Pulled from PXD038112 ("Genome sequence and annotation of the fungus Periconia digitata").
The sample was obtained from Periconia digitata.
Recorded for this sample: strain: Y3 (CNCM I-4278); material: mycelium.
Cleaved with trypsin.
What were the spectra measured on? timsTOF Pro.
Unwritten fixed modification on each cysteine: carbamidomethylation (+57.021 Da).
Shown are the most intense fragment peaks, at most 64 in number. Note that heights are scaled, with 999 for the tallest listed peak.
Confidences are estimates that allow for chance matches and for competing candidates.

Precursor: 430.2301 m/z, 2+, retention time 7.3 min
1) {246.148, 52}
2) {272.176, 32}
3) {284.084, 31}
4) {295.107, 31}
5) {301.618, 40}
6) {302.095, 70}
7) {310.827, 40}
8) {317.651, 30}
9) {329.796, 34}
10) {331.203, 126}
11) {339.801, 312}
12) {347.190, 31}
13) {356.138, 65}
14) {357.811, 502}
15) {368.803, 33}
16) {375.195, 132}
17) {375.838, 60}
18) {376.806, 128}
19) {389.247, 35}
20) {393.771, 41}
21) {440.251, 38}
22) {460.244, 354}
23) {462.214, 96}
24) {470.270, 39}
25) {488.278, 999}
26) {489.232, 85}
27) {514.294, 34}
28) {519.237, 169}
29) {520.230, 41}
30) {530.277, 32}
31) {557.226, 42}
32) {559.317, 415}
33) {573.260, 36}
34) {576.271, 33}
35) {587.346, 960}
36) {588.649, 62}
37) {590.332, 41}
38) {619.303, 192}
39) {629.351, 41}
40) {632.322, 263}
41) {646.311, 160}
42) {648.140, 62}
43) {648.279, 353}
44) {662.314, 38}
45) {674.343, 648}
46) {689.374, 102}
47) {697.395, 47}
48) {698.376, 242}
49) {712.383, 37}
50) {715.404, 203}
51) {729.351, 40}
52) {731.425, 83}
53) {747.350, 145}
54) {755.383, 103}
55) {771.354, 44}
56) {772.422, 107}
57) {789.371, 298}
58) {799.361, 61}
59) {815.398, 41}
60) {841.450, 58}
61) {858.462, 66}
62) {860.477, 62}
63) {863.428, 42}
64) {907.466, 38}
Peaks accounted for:
m/z 375.195: y3 +EAR
m/z 488.278: y4 +L
m/z 587.346: y5 +V
m/z 715.404: y6 +Q
m/z 772.422: y7 +G
m/z 470.270: y4-H2O
m/z 697.395: y6-H2O
m/z 698.376: y6-NH3
Plausible peptides:
- SGQVLEAR - almost certain
Mods: none; Chemical formula: C35H62N12O13; Precursor mass error: -12.0 ppm; Matched intensity: 31%; Bonds covered: 5 of 7; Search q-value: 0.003; Protein match: Vacuolar proton pump subunit B (PDIGIT_LOCUS1284, A0A9W4U5X3); Location: 54-61; Species: Periconia digitata; Order not fixed by the main ion series: E6-R8